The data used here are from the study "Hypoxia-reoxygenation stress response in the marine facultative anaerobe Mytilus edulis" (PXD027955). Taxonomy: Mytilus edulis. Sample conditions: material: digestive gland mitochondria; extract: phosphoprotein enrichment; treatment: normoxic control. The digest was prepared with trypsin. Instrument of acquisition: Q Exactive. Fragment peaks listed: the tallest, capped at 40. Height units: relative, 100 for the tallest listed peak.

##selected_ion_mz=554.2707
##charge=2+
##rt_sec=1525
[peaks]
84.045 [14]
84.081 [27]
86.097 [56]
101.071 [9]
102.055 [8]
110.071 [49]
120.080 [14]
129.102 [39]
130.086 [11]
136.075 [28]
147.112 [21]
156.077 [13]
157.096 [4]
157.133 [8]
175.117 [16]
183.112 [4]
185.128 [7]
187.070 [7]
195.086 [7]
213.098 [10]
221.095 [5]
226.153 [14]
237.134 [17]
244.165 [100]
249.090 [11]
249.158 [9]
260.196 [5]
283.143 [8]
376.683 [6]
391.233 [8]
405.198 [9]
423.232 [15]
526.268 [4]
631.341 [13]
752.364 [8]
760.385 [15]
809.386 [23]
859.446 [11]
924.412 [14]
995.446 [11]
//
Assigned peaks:
84.045 immonium E-H2O
84.081 immonium K-NH3
86.097 immonium L/I
101.071 immonium Q
102.055 immonium E
129.102 y1-H2O
130.086 y1-NH3
147.112 y1
221.095 a2
249.090 b2
260.196 y2
631.341 y6
760.385 y7
859.446 y8
Proposed peptide: M(ox)TVEGEGQIK - 99%
PTMs: oxidation on M1
Elemental formula: C45H78N12O18S
Precursor error: -0.8 ppm
Explained intensity: 37%
Neutral mass: 1106.527 Da